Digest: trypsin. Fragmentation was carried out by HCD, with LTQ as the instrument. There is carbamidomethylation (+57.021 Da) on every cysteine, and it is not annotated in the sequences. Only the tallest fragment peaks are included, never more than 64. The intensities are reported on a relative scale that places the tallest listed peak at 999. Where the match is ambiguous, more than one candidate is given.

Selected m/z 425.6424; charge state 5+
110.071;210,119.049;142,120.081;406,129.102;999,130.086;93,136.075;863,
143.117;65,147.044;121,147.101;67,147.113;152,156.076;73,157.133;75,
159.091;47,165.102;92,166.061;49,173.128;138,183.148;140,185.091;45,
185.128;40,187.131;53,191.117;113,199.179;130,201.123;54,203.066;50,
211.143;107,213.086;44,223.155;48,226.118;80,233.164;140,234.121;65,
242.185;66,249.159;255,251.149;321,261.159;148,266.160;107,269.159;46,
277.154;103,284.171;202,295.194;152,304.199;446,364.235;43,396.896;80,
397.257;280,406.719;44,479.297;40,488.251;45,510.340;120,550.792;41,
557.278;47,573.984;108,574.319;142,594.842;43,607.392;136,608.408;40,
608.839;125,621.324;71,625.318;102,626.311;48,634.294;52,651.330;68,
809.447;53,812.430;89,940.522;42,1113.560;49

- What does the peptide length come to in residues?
  It has 18 residues.

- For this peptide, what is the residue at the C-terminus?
  Lysine [K].

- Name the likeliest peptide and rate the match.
  YIKPDFKPQVVSDPLLHK [99%]

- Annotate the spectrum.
  y1-H2O (129.102) | Y immonium (136.075) | y5²⁺ (304.199) | F immonium (120.081) | int LH (251.149) | y3 (397.257) | a2 (249.159) | H immonium (110.071) | y2 (284.171) | y1 (147.113) | y15³⁺ isotope (574.319) | int PL-CO (183.148) | y5 (607.392) | b10²⁺ (608.839) | y4 (510.340) | y15³⁺ (573.984) | int PL (211.143) | y2-H2O (266.160) | b2 (277.154) | y1-NH3 (130.086) | int PQ (226.118) | int IK (242.185) | y7 (809.447) | int SD (203.066) | int LH-CO (223.155) | int PQVVSD (626.311) | int PD-CO (185.091) | int KPDF (488.251) | int PD (213.086) | int LLH (364.235) | b9-NH3²⁺ (550.792)

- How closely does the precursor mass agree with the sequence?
  The error is -1.1 ppm relative to the theoretical m/z of 425.6429.

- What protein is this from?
  Beta-ureidopropionase (PYD3, Q8H183), residues 388 to 405; number of other genes with the same peptide: 1.

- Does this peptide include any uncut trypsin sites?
  No missed cleavages.